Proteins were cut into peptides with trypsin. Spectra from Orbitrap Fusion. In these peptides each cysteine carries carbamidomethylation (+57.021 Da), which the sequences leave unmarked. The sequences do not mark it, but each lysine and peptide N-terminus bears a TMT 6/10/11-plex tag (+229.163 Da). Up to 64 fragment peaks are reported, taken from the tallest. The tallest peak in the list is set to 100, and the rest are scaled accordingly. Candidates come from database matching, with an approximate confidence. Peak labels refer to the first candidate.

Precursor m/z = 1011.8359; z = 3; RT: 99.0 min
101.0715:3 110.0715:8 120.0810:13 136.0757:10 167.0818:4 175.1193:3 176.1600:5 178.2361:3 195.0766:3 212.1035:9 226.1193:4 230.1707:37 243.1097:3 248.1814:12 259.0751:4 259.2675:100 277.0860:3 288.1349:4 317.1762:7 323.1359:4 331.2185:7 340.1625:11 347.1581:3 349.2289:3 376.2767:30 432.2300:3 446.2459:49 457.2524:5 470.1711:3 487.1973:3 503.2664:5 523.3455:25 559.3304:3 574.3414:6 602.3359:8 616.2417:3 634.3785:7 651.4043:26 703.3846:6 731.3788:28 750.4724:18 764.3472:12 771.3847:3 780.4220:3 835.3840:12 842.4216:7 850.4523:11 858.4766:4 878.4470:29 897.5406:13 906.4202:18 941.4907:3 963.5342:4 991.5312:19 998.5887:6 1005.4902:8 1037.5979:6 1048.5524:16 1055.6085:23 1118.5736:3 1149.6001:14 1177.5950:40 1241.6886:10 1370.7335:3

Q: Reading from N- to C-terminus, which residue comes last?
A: Lysine, symbol K.

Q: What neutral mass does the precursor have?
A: First m/z − 1.00728, then × 3: 3032.486 Da.

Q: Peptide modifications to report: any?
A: Yes, this peptide has deamidation on N2 and oxidation on M13.

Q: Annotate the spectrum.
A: 376.2767: y1+ +K, 523.3455: y2+ +F, 651.4043: y3+ +Q, 750.4724: y4+ +V, 897.5406: y5+ +F, 998.5887: y6+ +T, 1055.6085: y7+ +G, 1241.6886: y8+ +W, 1370.7335: y9+ +E, 331.2185: b1+ +T, 446.2459: b2+ +N(+0.98), 503.2664: b3+ +G, 602.3359: b4+ +V, 731.3788: b5+ +E, 878.4470: b6+ +F, 991.5312: b7+ +L, 1048.5524: b8+ +G, 1177.5950: b9+ +E, 634.3785: y3-NH3+, 1037.5979: y7-H2O+, 574.3414: a4+, 703.3846: a5+, 850.4523: a6+, 963.5342: a7+, 1149.6001: a9+, 212.1035: int. PN, 243.1097: int. NQ, 259.0751: int. M(+15.99)E-H2O, 277.0860: int. M(+15.99)E, 340.1625: int. PNQ, 487.1973: int. PNQM(+15.99), 616.2417: int. PNQM(+15.99)E, 101.0715: imm(Q), 120.0810: imm(F), 230.1707: intact tag

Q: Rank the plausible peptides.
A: TN(+0.98)GVEFLGEPNQM(+15.99)EWGTFVQFK - 98%

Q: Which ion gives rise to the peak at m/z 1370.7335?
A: The peak at m/z 1370.7335 comes from y9+, that is, the last 9 residues (EWGTFVQFK), charge 1+.

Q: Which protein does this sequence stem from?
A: Uncharacterized protein YetH (yetH, O31535), residues 88 to 109.